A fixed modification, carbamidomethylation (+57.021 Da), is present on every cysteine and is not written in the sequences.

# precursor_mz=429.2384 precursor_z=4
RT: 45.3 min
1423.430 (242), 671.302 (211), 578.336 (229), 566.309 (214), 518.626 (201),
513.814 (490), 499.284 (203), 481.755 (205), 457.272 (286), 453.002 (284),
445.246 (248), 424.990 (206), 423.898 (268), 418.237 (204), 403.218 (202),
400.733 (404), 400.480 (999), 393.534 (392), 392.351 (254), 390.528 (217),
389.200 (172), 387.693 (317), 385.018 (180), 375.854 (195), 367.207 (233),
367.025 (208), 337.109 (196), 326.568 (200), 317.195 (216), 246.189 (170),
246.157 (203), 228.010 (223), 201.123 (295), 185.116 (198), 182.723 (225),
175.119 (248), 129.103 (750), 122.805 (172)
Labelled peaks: 175.12 (y1) | 246.16 (y2) | 317.20 (y3) | 400.48 (y13++++) | 400.73 (y13++++ isotope) | 423.90 (b10+++) | 457.27 (y8++) | 513.81 (y9++) | 578.34 (y10++) | 671.30 (b5-NH3)
Proposed peptides:
1. DRRMELARLQQAAR (high)
PTMs: none; Calculated mass: 1712.9217 Da; Error: +1.7 ppm; Share of listed intensity explained: 34%; Protein: Bromodomain adjacent to zinc finger domain protein 2B-like isoform X1 (LOC113504252, A0A7E5WPI5); Residues: 759-772; Observed mass: 1712.924 Da; Residues the ladder does not order: R2-M4, A7-Q10

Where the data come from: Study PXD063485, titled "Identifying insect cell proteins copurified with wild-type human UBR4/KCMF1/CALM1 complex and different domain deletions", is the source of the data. Organism(s): Trichoplusia ni. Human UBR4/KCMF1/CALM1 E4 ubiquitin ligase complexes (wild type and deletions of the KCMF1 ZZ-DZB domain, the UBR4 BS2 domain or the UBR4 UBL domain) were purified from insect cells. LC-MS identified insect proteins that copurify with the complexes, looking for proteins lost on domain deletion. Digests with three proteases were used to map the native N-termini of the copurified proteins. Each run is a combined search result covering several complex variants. Digestion protease: Asp-N. The mass spectrometer used was Orbitrap Exploris 480, with HCD as the fragmentation method.